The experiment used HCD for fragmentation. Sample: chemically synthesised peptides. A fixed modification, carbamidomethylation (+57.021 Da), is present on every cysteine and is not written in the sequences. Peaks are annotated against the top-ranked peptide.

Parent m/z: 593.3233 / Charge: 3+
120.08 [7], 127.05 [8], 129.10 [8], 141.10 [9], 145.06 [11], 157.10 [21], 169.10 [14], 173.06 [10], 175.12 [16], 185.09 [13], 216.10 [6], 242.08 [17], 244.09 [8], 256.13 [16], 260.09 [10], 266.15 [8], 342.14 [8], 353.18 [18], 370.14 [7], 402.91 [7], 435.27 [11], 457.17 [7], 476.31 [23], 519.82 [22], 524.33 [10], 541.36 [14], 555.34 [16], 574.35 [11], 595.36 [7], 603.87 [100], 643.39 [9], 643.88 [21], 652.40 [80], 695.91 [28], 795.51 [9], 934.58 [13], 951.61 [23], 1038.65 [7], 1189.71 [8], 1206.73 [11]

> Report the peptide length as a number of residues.
Its length is 18 residues.

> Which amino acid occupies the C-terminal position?
R = arginine.

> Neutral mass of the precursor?
In daltons, 1776.948, from (m/z − 1.00728) × 3.

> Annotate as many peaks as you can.
175.12,y1 +R
541.36,y4 +PRL
951.61,y8
476.31,y8++
1038.65,y9 +S
519.82,y9++
555.34,y10++ +A
1206.73,y11 +P
603.87,y11++
652.40,y12++ +P
695.91,y13++ +S
145.06,b2 +GS
260.09,b3 +D
524.33,y4-NH3
934.58,y8-NH3
1189.71,y11-NH3
595.36,y11-NH3++
643.39,y12-H2O++
643.88,y12-NH3++
127.05,b2-H2O
242.08,b3-H2O
370.14,b5-H2O
457.17,b6-H2O
141.10,int(PA-CO)
157.10,int(SP-CO)
169.10,int(PA)
173.06,int(DG)
185.09,int(SP)
216.10,int(GAS)
244.09,int(DGA)
256.13,int(ASP)
266.15,int(PPA)
353.18,int(ASPP)

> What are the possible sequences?
GSDGASPPASPSIIPRLR (very high, 99%)